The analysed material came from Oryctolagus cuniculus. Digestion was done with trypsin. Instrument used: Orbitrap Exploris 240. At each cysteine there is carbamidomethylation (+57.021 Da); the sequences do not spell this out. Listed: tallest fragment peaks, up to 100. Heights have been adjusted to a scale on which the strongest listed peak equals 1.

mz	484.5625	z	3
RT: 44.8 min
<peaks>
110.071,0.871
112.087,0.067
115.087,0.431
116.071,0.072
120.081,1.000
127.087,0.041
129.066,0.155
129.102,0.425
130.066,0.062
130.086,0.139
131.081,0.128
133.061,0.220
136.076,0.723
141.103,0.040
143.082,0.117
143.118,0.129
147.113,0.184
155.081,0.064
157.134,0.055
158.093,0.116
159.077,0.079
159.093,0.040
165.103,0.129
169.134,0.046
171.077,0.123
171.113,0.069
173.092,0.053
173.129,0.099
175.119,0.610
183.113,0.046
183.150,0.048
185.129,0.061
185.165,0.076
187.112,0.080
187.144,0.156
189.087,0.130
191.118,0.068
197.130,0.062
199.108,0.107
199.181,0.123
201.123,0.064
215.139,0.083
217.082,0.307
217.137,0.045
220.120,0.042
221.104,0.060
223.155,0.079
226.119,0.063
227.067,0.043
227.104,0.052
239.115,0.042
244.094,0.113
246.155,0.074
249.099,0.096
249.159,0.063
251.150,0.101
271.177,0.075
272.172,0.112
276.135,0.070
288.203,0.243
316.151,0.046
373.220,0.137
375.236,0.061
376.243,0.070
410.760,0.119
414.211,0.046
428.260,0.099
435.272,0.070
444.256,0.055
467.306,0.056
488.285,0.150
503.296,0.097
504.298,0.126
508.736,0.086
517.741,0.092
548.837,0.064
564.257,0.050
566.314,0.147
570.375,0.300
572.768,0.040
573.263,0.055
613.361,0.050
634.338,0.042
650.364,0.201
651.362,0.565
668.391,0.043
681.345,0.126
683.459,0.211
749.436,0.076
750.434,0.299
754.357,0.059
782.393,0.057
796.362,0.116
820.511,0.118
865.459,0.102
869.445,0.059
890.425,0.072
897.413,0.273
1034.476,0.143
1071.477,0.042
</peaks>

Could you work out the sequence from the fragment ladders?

The precursor's neutral mass is 1450.666 Da, given m/z 484.5625 and charge 3+.

The y ions, taken from the C-terminus, build up from water plus a proton (19.018):
y1 175.119: +156.101 = R
y2 288.203: +113.084 = L/I
y3 435.272: +147.069 = F
y4 566.314: +131.042 = M
y5 681.345: +115.031 = D
y6 796.362: +115.017 = D
y7 897.413: +101.051 = T
y8 1034.476: +137.063 = H
Step from the final y ion to the whole peptide (MH+): 417.20 = a gap that this step does not resolve

Sequence with mass gaps: <gap 417.20>HTDDMFLR. Leu and Ile weigh the same, so both are written L.

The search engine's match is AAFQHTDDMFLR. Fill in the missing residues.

417.20 Da is AAFQ, whose residues add up to 417.201.
Total: 1450.666 Da calculated, 1450.666 Da from the precursor.

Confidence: 0.99
Fragment annotation: {"imm H": 110.071, "imm R-NH3": 112.087, "a_2": 115.087, "imm F": 120.081, "b_2": 143.082, "y_1-NH3": 158.093, "y_1": 175.119, "y_2-NH3": 271.177, "y_2": 288.203, "y_3": 435.272, "y_8-H2O^2+": 508.736, "y_8^2+": 517.741, "y_4": 566.314, "y_9-H2O^2+": 572.768, "y_5": 681.345, "y_6": 796.362, "y_7": 897.413, "y_8": 1034.476}
Probably co-isolated: TDVFQSLR [z=2] - b_2 217.082, b_3 316.151, y_3 375.236, y_4 503.296, y_5 650.364, y_6 749.436